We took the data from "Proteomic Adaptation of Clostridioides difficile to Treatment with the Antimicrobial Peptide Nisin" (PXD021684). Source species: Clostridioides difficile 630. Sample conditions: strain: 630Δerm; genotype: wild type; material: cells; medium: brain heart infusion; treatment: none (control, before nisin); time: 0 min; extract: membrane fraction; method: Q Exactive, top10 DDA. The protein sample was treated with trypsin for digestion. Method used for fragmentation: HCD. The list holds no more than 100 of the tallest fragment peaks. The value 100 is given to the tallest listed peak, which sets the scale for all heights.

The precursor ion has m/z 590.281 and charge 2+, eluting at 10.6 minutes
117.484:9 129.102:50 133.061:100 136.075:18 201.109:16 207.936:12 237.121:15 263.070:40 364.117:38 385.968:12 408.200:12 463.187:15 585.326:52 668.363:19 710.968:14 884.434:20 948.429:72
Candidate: KVEEVTM[+15.9949]DVN
How sure: 90%
PTMs: oxidation on M7
Chemical formula: C48H82N12O20S
Monoisotopic mass: 1178.5489 Da
Share of listed intensity explained: 72%
Backbone bonds with an ion: 3 of 9
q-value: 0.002
Order taken from the database: K1-V5, T6-D8
Peak assignments: 133.061 is y1; 585.326 is b5; 948.429 is b8; 668.363 is b6-H2O; 408.200 is b7-H2O++; 884.434 is b8-CH4SO; 263.070 is int. M[+15.9949]D; 364.117 is int. TM[+15.9949]D; 463.187 is int. VTM[+15.9949]D